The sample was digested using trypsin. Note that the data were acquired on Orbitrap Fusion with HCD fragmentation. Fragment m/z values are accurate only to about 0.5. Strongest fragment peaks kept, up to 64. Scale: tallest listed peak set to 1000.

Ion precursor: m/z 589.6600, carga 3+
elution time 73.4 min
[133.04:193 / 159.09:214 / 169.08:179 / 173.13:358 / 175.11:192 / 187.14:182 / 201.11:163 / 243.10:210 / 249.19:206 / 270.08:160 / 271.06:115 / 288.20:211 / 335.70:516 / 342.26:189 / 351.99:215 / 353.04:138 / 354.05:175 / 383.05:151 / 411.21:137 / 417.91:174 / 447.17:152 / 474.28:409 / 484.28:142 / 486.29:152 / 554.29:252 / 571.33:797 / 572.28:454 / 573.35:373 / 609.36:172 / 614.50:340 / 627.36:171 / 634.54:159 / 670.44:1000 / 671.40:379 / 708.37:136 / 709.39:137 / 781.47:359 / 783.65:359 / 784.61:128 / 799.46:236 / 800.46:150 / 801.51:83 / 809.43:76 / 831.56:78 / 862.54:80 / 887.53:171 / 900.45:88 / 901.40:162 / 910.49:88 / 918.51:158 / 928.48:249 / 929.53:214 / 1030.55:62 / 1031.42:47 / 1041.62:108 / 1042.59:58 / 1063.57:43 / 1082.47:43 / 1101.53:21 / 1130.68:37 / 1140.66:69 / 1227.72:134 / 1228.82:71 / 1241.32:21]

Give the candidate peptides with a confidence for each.
- VSVNGAVVLEEPVGELR [99%]

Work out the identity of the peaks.
y6 at 670.44; y6²⁺ at 335.70; y4 at 474.28; y6 iso1 at 671.40; y5 at 573.35; y7-H2O at 781.47; y8 at 928.48; y7 at 799.46; a2 at 159.09; y2 at 288.20; y1 at 175.11; b2 at 187.14; b2-H2O at 169.08; b7-H2O at 609.36; b7 at 627.36; y7 iso1 at 800.46; b8-NH3 at 709.39; b8-H2O at 708.37; y9 at 1041.62; y8-H2O at 910.49; y10 at 1140.66; y9 iso1 at 1042.59

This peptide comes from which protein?
Phosphoribosylformylglycinamidine synthase (PFAS, O15067), residues 992 to 1008.

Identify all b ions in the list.
b2 and b7.

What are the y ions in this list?
y1, y2, y4, y5, y6, y7, y8, y9 and y10.

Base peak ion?
m/z: 670.44 | Ion: y6 | Description: the last 6 residues (PVGELR), charge 1+